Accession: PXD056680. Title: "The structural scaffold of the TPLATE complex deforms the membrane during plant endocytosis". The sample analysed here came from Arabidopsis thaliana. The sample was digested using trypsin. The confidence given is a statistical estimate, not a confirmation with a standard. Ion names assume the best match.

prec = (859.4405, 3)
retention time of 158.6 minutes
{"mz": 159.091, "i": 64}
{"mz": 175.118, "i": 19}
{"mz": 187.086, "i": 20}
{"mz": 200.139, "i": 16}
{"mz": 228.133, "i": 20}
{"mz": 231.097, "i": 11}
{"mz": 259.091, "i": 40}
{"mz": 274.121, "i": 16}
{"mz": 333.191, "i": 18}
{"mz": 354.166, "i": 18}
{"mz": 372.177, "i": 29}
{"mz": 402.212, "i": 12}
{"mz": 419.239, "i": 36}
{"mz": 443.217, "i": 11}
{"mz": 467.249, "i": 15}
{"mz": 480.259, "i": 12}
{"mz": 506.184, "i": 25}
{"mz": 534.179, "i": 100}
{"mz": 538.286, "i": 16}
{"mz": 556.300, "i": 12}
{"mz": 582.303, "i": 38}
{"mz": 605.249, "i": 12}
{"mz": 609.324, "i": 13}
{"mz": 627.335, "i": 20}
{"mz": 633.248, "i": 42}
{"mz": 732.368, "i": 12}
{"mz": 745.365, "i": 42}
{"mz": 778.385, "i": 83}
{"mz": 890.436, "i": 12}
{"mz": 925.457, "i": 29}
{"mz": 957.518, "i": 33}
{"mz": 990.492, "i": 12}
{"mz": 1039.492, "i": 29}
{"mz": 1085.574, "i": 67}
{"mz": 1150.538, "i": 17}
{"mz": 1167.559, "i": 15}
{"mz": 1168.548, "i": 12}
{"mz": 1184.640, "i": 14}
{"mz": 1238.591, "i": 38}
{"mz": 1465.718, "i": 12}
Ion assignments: y2 at 333.191; y3 at 480.259; y6 at 778.385; y7 at 925.457; y8 at 1039.492; y9 at 1167.559; y10 at 1238.591; y12 at 1465.718; b2 at 259.091; b3 at 372.177; b5 at 556.300; b6 at 627.335; y9-NH3 at 1150.538; b3-H2O at 354.166; b4-H2O at 467.249; b5-H2O at 538.286; b6-H2O at 609.324; a2 at 231.097; internal IN-CO at 200.139; internal IN at 228.133; immonium W at 159.091
Candidate: EELLAAVNSAINIAQNFPNSFWK
Posterior probability: 99%
Chemical formula: C118H178N30O35 | Calculated mass: 2575.3071 Da | Explained intensity: 49% | Observed mass: 2575.300 Da | Order taken from the database: L4-A5, V7-I11, N12-I13, P18-S20, W22-K23